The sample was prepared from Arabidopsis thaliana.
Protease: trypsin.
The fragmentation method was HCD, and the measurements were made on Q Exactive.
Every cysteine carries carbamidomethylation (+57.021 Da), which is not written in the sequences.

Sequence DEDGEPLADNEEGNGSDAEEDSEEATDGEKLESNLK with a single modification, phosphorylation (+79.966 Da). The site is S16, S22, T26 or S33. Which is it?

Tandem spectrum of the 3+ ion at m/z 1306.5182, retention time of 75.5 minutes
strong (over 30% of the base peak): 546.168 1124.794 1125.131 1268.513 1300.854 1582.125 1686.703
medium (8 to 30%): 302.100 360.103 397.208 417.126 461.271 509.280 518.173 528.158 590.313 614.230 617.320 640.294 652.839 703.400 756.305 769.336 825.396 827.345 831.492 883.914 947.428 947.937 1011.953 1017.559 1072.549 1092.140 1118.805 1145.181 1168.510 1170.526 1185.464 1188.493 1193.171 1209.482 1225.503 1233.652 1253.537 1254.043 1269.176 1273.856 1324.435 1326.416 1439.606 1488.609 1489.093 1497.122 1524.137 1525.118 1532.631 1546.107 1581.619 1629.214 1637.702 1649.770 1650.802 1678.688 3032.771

The modification is placed on S16, which gives DEDGEPLADNEEGNGS(+79.97)DAEEDSEEATDGEKLESNLK. For y15^2 at 825.396, y17^2 at 947.428 and y15 at 1649.770, S16 gives a match and placement on S22 gives none. Modification at S16 explains y11^2 at 617.320, y12^2 at 652.839 and y15 at 1649.770; modification at T26 does not. Placement on S16 fits y5 at 590.313, y12^2 at 652.839 and y9 at 1017.559; placement on S33 does not.

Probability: 99%
Identified fragments:
461.271,y4
590.313,y5
703.400,y6
831.492,y7
1017.559,y9
509.280,y9^2
617.320,y11^2
652.839,y12^2
1649.770,y15
825.396,y15^2
947.428,y17^2
1011.953,y18^2
1188.493,y21^2
1488.609,y27^2
1546.107,y28^2
1581.619,y29^2
1686.703,y31^2
360.103,b3
417.126,b4
546.168,b5
756.305,b7
827.345,b8
1185.464,b11
1253.537,y24-H3PO4^2
1439.606,y27-H3PO4^2
1497.122,y28-H3PO4^2
1532.631,y29-H3PO4^2
1637.702,y31-H3PO4^2
528.158,b5-H2O
518.173,a5
1273.856,prec-H3PO4^3
1300.854,prec-NH3^3
302.100,internal EDG
397.208,internal GEPL
640.294,internal PLADNE
947.937,y17^2+i
1254.043,y24-H3PO4^2+i
1582.125,y29^2+i